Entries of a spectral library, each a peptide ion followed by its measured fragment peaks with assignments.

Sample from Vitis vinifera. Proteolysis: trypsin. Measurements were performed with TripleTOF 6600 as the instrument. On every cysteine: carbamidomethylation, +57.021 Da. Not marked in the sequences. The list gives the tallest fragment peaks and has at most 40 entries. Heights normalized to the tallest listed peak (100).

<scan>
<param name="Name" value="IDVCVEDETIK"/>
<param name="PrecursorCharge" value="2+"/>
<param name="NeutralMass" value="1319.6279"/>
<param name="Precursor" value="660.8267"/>
<peaks>
<pt x="175.101" relInt="5"/>
<pt x="229.121" relInt="37" ion="b2"/>
<pt x="249.120" relInt="5"/>
<pt x="304.160" relInt="5"/>
<pt x="328.195" relInt="37" ion="b3"/>
<pt x="468.250" relInt="5"/>
<pt x="686.336" relInt="37"/>
<pt x="686.424" relInt="37"/>
<pt x="734.331" relInt="68" ion="y6"/>
<pt x="798.461" relInt="5"/>
<pt x="833.419" relInt="37" ion="y7"/>
<pt x="900.476" relInt="37"/>
<pt x="971.491" relInt="5"/>
<pt x="993.441" relInt="100" ion="y8"/>
<pt x="995.292" relInt="37"/>
<pt x="1092.494" relInt="5" ion="y9"/>
<pt x="1207.598" relInt="68" ion="y10"/>
</peaks>
</scan>
ID confidence: 99%

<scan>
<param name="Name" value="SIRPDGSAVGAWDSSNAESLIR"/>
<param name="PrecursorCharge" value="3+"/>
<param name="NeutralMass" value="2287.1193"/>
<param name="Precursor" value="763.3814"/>
<peaks>
<pt x="130.064" relInt="24"/>
<pt x="159.092" relInt="100" ion="imm W"/>
<pt x="175.118" relInt="20" ion="y1"/>
<pt x="230.126" relInt="13"/>
<pt x="285.087" relInt="13"/>
<pt x="302.108" relInt="16" ion="int. WD"/>
<pt x="430.163" relInt="12" ion="int. GAWD"/>
<pt x="471.242" relInt="9"/>
<pt x="488.307" relInt="24" ion="y4"/>
<pt x="488.333" relInt="14"/>
<pt x="569.299" relInt="14" ion="b5"/>
<pt x="569.311" relInt="15"/>
<pt x="617.364" relInt="26" ion="y5"/>
<pt x="688.398" relInt="22" ion="y6"/>
<pt x="756.384" relInt="15" ion="a8"/>
<pt x="756.414" relInt="13"/>
<pt x="784.387" relInt="45" ion="b8"/>
<pt x="784.416" relInt="30" ion="y7-H2O"/>
<pt x="802.436" relInt="21" ion="y7"/>
<pt x="802.454" relInt="20"/>
<pt x="855.460" relInt="18" ion="a9"/>
<pt x="883.453" relInt="24" ion="b9"/>
<pt x="889.460" relInt="25" ion="y8"/>
<pt x="940.479" relInt="36" ion="b10"/>
<pt x="940.496" relInt="27"/>
<pt x="958.485" relInt="9" ion="y9-H2O"/>
<pt x="959.507" relInt="13"/>
<pt x="976.495" relInt="46" ion="y9"/>
<pt x="976.521" relInt="42"/>
<pt x="983.517" relInt="19" ion="a11"/>
<pt x="1011.473" relInt="14"/>
<pt x="1011.525" relInt="60" ion="b11"/>
<pt x="1012.498" relInt="21"/>
<pt x="1091.520" relInt="56"/>
<pt x="1091.538" relInt="52" ion="y10"/>
<pt x="1091.556" relInt="40"/>
<pt x="1277.615" relInt="26" ion="y11"/>
<pt x="1278.600" relInt="11" ion="y11 isotope"/>
<pt x="1405.649" relInt="10"/>
<pt x="1405.691" relInt="13" ion="y13"/>
</peaks>
</scan>
ID confidence: 99%

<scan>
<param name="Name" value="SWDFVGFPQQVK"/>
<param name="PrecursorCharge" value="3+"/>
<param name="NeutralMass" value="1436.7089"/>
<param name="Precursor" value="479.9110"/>
<peaks>
<pt x="103.054" relInt="4"/>
<pt x="120.081" relInt="100" ion="imm F"/>
<pt x="121.083" relInt="4" ion="imm F isotope"/>
<pt x="121.090" relInt="3"/>
<pt x="132.081" relInt="2"/>
<pt x="147.114" relInt="4" ion="y1"/>
<pt x="159.094" relInt="3" ion="imm W"/>
<pt x="177.101" relInt="6"/>
<pt x="187.086" relInt="6"/>
<pt x="226.120" relInt="7" ion="int. PQ"/>
<pt x="235.110" relInt="4" ion="int. DF-CO"/>
<pt x="246.125" relInt="10" ion="a2"/>
<pt x="263.103" relInt="7" ion="int. DF"/>
<pt x="274.120" relInt="8" ion="b2"/>
<pt x="300.182" relInt="57" ion="y5++"/>
<pt x="302.114" relInt="2" ion="int. WD"/>
<pt x="354.178" relInt="13" ion="int. PQQ"/>
<pt x="356.230" relInt="4" ion="y3-H2O"/>
<pt x="357.215" relInt="4" ion="y3-NH3"/>
<pt x="374.244" relInt="4" ion="y3"/>
<pt x="389.147" relInt="17" ion="b3"/>
<pt x="446.171" relInt="3"/>
<pt x="453.248" relInt="7" ion="int. PQQV"/>
<pt x="484.286" relInt="3" ion="y4-H2O"/>
<pt x="485.271" relInt="5" ion="y4-NH3"/>
<pt x="502.301" relInt="6" ion="y4"/>
<pt x="508.215" relInt="5" ion="a4"/>
<pt x="536.213" relInt="7" ion="b4"/>
<pt x="545.254" relInt="2"/>
<pt x="582.312" relInt="3"/>
<pt x="593.243" relInt="3"/>
<pt x="599.352" relInt="79" ion="y5"/>
<pt x="599.396" relInt="3"/>
<pt x="646.295" relInt="3"/>
<pt x="664.309" relInt="3" ion="a6"/>
<pt x="674.291" relInt="9" ion="b6-H2O"/>
<pt x="674.318" relInt="6"/>
<pt x="692.309" relInt="12" ion="b6"/>
<pt x="746.421" relInt="3" ion="y6"/>
<pt x="803.448" relInt="11" ion="y7"/>
</peaks>
</scan>
ID confidence: 99%